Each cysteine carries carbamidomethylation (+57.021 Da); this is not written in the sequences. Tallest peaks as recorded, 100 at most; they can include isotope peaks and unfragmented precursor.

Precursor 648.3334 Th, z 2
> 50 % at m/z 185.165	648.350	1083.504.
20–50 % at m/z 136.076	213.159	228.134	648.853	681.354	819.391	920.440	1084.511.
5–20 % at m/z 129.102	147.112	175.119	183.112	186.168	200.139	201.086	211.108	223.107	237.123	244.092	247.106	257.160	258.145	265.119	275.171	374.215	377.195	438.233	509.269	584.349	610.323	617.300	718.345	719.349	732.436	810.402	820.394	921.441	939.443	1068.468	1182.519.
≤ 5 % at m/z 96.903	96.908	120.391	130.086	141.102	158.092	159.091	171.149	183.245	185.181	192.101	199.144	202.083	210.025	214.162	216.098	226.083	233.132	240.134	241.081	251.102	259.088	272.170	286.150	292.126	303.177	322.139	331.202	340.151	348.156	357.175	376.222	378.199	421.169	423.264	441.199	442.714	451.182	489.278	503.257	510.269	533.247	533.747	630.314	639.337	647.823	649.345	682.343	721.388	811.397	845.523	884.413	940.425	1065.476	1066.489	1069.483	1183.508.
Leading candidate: VIYTTTNEAQR
ID confidence: almost certain
Competing matches: nothing close
Calculated monoisotopic mass: 1294.6517 Da
Precursor error: +0.4 ppm
Intensity explained: 50%
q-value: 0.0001
Order not shown by the fragments: V1-I2
Peak annotations:
185.165	a2
1083.504	y9
136.076	Y immonium
213.159	b2
920.440	y8
819.391	y7
1084.511	y9 13C
718.345	y6
175.119	y1
921.441	y8 13C
244.092	NE internal
237.123	YT-28 internal
820.394	y7 13C
719.349	y6 13C
265.119	YT internal
374.215	y3
617.300	y5
201.086	EA internal
186.168	a2 13C
247.106	YT-18 internal
226.083	NE-18 internal
376.222	b3
503.257	y4
303.177	y2
533.747	y9-17(2+)
378.199	IYT internal
533.247	y9-18(2+)
214.162	b2 13C
158.092	y1-17
216.098	TN internal
286.150	y2-17
Probably mixed in: INEEEATAYQK, charge 2, m/z 648.31; its peaks: y1 147.112, b2 228.134, y2 275.171, b3 357.175, y3 438.233, y4 509.269, y6 681.354, y7 810.402, y8 939.443, y10 1182.519

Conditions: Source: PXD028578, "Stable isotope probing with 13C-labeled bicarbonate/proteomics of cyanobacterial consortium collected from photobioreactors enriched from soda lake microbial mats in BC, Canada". Recorded for this sample: organism: cyanobacterial consortium (Candidatus Phormidium alkaliphilum with heterotrophic bacteria); material: cell pellet; treatment: 13C-bicarbonate (2% 13C); setting: stirred photobioreactor, 16:8 h light:dark. Proteins were digested with trypsin. Spectra were acquired by HCD fragmentation; the instrument was Q Exactive.